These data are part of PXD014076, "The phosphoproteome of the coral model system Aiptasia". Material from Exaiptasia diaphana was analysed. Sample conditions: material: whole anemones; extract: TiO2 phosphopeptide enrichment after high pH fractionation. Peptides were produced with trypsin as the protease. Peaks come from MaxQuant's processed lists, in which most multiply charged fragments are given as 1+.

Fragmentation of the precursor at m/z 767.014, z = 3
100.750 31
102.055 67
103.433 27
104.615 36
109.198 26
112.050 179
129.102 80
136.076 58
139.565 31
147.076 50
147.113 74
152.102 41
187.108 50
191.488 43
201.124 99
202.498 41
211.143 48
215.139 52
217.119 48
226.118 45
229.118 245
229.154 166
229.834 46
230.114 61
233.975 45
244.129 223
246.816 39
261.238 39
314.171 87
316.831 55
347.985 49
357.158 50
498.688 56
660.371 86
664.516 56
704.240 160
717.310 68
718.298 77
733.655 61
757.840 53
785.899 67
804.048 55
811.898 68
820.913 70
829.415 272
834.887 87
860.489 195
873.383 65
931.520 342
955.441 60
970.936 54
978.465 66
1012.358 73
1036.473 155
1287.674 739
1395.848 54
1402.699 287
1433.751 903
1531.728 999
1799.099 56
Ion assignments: 147.11 [y(1) +K], 660.37 [y(5)], 860.49 [y(7) +SL], 931.52 [y(8) +A], 1287.67 [y(11) +PMQ], 1402.70 [y(12) +D], 834.89 [y(14)++ +S[Phospho]V], 229.12 [b(2) +ID], 1012.36 [b(9)], 129.10 [y(1)-H2O], 785.90 [y(14)-H3PO4++], 829.42 [y(15)-H3PO4++], 201.12 [a(2)], 357.16 [PMQ internal], 102.06 [imm. E]
Candidates:
1) IDSNNSS[Phospho]VDPMQASLDEIRK, probability 90%
Formula: C90H152N27O39PS; Share of listed intensity explained: 37%; Bond coverage: 8 of 19; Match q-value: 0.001; Protein: Protein kinase domain-containing protein (A0A913X1A7); Organism: Exaiptasia diaphana; Precursor neutral mass: 2298.020 Da; Order not fixed by the main ion series: I1-D2, S3-S6, S7-V8, P10-Q12, S14-L15, D16-R19